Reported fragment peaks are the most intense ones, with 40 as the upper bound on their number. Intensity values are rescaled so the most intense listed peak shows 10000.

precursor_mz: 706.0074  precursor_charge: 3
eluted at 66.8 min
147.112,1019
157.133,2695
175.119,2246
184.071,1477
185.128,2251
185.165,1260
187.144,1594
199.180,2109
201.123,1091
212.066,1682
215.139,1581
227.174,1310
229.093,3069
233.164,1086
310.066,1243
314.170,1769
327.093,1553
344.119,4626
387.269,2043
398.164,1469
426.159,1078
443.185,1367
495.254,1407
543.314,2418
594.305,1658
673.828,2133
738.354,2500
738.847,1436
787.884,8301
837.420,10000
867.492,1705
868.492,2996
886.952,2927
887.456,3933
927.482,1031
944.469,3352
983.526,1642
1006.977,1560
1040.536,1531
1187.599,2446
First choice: NNDVVVELEDTDRDDVLR (confidence 0.99)
PTMs: none
Chemical formula: C86H142N26O36
Precursor mass error: -3.6 ppm
Matched intensity: 58%
Bond coverage: 9 of 17
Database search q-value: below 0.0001
Protein match: BAG family molecular chaperone regulator 2 (A0A7M7LJ54)
Organism: Nasonia vitripennis
Measured neutral mass: 2115.000 Da
Stretches of unproven order: L8-D10, T11-D15, V16-L17
Fragment assignments:
147.112,1019 ?
157.133,2695 ?
175.119,2246 y1+
184.071,1477 ?
185.128,2251 ?
185.165,1260 ?
187.144,1594 ?
199.180,2109 ?
201.123,1091 ?
212.066,1682 b2-NH3+
215.139,1581 ?
227.174,1310 ?
229.093,3069 b2+
233.164,1086 ?
310.066,1243 ?
314.170,1769 DVV internal
327.093,1553 b3-NH3+
344.119,4626 b3+
387.269,2043 y3+
398.164,1469 ?
426.159,1078 b4-NH3+
443.185,1367 b4+
495.254,1407 y8++
543.314,2418 ?
594.305,1658 ?
673.828,2133 y11++
738.354,2500 y12++
738.847,1436 ?
787.884,8301 y13++
837.420,10000 y14++
867.492,1705 ?
868.492,2996 ?
886.952,2927 y15++
887.456,3933 y15++ 13C
927.482,1031 ?
944.469,3352 y16++
983.526,1642 ?
1006.977,1560 ?
1040.536,1531 ?
1187.599,2446 ?

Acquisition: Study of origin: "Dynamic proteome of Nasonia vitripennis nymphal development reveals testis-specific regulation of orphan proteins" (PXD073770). In terms of species, the sample is from Nasonia vitripennis. The digestion used trypsin. Mass spectrometer used: Q Exactive HF.